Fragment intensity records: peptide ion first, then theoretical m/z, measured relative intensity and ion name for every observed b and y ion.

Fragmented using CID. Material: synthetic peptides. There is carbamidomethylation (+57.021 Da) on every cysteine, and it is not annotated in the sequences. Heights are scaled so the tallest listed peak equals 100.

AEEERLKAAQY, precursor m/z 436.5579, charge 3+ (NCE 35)
182.08 (23) = y1
201.09 (16) = b2
330.13 (2) = b3
425.25 (17) = y7(2+)
428.73 (2) = b7(2+)
464.25 (2) = b8(2+)
489.77 (4) = y8(2+)
499.77 (6) = b9(2+)
554.29 (52) = y9(2+)
563.80 (100) = b10(2+)
615.27 (2) = b5
618.81 (4) = y10(2+)
728.36 (3) = b6

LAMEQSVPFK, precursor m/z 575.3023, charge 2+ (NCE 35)
185.13 (7) = b2
289.17 (2) = y5(2+)
294.18 (4) = y2
316.17 (8) = b3
353.20 (5) = y6(2+)
391.23 (100) = y3
417.72 (3) = y7(2+)
445.21 (18) = b4
483.24 (48) = y8(2+)
490.30 (22) = y4
518.76 (8) = y9(2+)
660.30 (9) = b6
705.39 (25) = y6
759.37 (43) = b7
834.44 (22) = y7
856.42 (2) = b8
965.48 (34) = y8
1003.49 (9) = b9
1036.51 (6) = y9

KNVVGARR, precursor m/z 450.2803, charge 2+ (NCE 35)
175.12 (58) = y1
243.15 (6) = b2
279.68 (4) = y5(2+)
285.17 (4) = b6(2+)
329.21 (12) = y6(2+)
331.22 (4) = y2
342.21 (12) = b3
363.22 (6) = b7(2+)
386.23 (67) = y7(2+)
402.26 (15) = y3
441.28 (100) = b4
459.28 (21) = y4
498.30 (6) = b5
558.35 (35) = y5
569.34 (4) = b6
657.42 (17) = y6
725.44 (54) = b7
771.46 (6) = y7